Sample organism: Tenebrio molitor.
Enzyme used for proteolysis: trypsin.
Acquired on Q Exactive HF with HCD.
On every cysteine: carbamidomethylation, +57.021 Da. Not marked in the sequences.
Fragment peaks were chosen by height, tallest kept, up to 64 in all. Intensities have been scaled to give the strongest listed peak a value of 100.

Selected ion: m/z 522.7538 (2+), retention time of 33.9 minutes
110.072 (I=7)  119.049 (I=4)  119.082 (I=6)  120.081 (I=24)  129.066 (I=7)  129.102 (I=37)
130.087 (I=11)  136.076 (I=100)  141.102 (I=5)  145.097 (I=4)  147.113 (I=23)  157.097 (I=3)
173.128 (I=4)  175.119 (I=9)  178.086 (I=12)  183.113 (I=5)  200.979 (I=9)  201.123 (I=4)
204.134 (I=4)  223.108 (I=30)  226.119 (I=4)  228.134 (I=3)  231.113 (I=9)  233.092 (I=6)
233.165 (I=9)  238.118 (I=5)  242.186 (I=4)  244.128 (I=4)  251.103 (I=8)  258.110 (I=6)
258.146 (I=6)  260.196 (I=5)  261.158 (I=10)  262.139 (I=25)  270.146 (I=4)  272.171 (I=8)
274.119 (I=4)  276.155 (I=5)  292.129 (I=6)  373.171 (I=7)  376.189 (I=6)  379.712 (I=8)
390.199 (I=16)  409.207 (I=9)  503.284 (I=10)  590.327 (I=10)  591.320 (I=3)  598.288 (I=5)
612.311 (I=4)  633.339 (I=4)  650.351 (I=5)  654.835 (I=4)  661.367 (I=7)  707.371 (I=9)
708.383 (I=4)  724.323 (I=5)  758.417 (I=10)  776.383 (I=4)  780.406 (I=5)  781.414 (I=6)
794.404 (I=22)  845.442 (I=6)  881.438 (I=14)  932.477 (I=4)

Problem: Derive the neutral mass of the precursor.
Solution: First m/z − 1.00728, then × 2: 1043.493 Da.

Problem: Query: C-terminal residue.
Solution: Lysine, K.

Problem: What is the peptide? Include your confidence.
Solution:
* YSSGFINEK | 0.99

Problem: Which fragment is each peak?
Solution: 120.081 is Imm-F | 129.102 is y1-H2O | 130.087 is y1-NH3 | 136.076 is Imm-Y | 147.113 is y1 | 223.108 is a2 | 228.134 is int. IN | 233.092 is b2-H2O | 233.165 is int. FI-CO | 251.103 is b2 | 258.146 is y2-H2O | 261.158 is int. FI | 274.119 is int. SGF-H2O | 276.155 is y2 | 292.129 is int. SGF | 373.171 is y3-NH3 | 390.199 is y3 | 503.284 is y4 | 650.351 is y5 | 707.371 is y6 | 794.404 is y7 | 881.438 is y8

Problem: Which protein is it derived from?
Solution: FAD-binding FR-type domain-containing protein (GEV33_009771, A0A8J6L9E7), residues 768 to 776.

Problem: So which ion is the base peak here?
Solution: m/z 136.076 is labelled Imm-Y, which refers to the immonium ion of tyrosine.

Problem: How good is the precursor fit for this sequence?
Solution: Calc. m/z 522.7535, error +0.6 ppm.

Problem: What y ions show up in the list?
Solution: y1, y2, y3, y4, y5, y6, y7 and y8.